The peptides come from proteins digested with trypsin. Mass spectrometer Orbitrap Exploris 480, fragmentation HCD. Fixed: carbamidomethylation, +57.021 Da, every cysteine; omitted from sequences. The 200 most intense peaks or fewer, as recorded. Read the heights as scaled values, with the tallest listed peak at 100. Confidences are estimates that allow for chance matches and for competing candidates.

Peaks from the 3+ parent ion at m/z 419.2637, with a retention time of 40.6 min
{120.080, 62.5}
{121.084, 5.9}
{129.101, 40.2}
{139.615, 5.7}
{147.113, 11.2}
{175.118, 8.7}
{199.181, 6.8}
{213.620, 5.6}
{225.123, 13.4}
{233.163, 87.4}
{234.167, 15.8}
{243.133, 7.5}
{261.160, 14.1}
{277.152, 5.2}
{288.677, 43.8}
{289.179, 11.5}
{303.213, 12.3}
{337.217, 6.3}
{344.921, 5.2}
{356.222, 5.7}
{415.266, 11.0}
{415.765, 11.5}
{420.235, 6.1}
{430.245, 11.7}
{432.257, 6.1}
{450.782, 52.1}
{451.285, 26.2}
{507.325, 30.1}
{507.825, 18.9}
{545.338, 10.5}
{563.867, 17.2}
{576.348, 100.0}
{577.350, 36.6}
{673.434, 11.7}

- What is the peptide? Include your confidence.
  [Acetyl]-SLLAGVKLEKR
Estimated confidence: near certain

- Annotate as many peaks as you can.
  y1 = 175.118, y2 = 303.213, y3 = 432.257, y4 = 545.338, y5 = 673.434, y5++ = 337.217, y7++ = 415.266, y8++ = 450.782, y9++ = 507.325, y10++ = 563.867, b2 = 243.133, b3 = 356.222, b2-H2O = 225.123, y7++ iso1 = 415.765, y8++ iso1 = 451.285, y9++ iso1 = 507.825

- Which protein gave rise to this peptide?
  protein-disulfide reductase (C32D5.8, Q65ZJ7), residues 29 to 39.